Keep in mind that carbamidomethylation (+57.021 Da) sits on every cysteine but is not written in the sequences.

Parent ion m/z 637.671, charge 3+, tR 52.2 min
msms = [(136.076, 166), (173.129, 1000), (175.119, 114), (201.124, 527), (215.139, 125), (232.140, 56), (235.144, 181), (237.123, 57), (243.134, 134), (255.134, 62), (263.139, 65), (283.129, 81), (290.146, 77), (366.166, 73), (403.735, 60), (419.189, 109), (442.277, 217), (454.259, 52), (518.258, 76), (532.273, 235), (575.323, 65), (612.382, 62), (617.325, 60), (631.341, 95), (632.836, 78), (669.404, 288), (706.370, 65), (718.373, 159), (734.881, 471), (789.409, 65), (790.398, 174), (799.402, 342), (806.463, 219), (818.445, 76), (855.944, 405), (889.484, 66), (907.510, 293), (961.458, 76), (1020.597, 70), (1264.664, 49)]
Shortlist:
#1 TVIEGFDEITHGGLPIGR (0.99)
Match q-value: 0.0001 | Source protein: Circadian clock oscillator protein KaiC 1 (kaiC1, P74646) | Protein positions: 24-41 | Organism: Synechocystis sp. | Order not fixed by the main ion series: T1-V2, G13-L14, P15-I16
Annotation: 173.13 [a(2)], 175.12 [y(1)], 201.12 [b(2)], 215.14 [IT internal], 232.14 [y(2)], 243.13 [IE internal], 403.74 [y(8)++], 442.28 [y(4)], 454.26 [y(9)++], 575.32 [y(11)++], 612.38 [y(6)], 632.84 [y(12)++], 669.40 [y(7)], 706.37 [y(13)++], 734.88 [y(14)++], 790.40 [y(15)-H2O++], 799.40 [y(15)++], 806.46 [y(8)], 855.94 [y(16)++], 907.51 [y(9)], 1020.60 [y(10)], 1264.66 [y(12)]
Another precursor seems to contribute: YVTYATFTGDASVLEDR, 3+, precursor 636.64. Ions: 263.14 [b(2)], 290.15 [y(2)], 419.19 [y(3)], 532.27 [y(4)], 631.34 [y(5)], 718.37 [y(6)], 789.41 [y(7)], 961.46 [y(9)]

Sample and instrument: This one is from Synechocystis sp. PCC 6803 substr. GT-I. The sample: strain: PCC 6803 substrain GT-I; material: cells; medium: BG-11; setting: turbidostat photobioreactor, artificial day-night light regime, 7% CO2. The sample was digested using trypsin. The measurements used Q Exactive HF as the mass spectrometer and HCD for fragmentation.